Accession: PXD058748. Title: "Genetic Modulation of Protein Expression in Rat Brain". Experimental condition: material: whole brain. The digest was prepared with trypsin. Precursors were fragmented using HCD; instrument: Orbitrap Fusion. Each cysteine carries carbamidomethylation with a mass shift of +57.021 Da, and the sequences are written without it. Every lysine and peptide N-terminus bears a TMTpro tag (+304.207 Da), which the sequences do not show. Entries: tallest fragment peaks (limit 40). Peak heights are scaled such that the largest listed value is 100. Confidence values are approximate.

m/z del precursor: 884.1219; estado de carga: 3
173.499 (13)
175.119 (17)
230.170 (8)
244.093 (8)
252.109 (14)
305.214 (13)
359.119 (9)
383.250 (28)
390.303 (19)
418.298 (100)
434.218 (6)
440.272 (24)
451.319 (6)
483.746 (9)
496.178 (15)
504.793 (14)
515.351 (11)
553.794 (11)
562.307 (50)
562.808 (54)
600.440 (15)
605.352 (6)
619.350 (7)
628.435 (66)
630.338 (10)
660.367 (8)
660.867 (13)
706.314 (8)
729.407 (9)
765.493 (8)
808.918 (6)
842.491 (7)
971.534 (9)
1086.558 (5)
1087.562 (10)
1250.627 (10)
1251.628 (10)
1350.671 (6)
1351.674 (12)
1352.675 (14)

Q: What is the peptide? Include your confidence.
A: IPIHNEDITYDELVLM(ox)MQR
How sure: good, 95%

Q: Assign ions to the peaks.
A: y1 = 175.119 | y3 = 434.218 | b1 = 418.298 | b2 = 515.351 | b3 = 628.435 | b4 = 765.493 | b4 2+ = 383.250 | b5 2+ = 440.272 | b6 2+ = 504.793 | b7 2+ = 562.307 | y5-CH4SO = 630.338 | y6-CH4SO = 729.407 | y7-CH4SO = 842.491 | y8-CH4SO = 971.534 | y9-CH4SO = 1086.558 | y11-CH4SO = 1350.671 | b7-NH3 2+ = 553.794 | b9-H2O 2+ = 660.367 | a1 = 390.303 | a3 = 600.440 | int NE = 244.093 | int HN = 252.109 | int NED = 359.119 | int HNED = 496.178 | int PIHNED = 706.314 | cleaved tag = 305.214 | b7 2+ iso1 = 562.808 | b9-H2O 2+ iso1 = 660.867

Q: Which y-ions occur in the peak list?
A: y1 and y3.

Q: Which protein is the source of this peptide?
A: RCG52996, isoform CRA_a (Tfg, Q6AYR1), residues 24 to 42.

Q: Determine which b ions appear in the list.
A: b1, b2, b3, b4, b5, b6 and b7.

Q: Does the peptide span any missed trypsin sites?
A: Zero missed sites.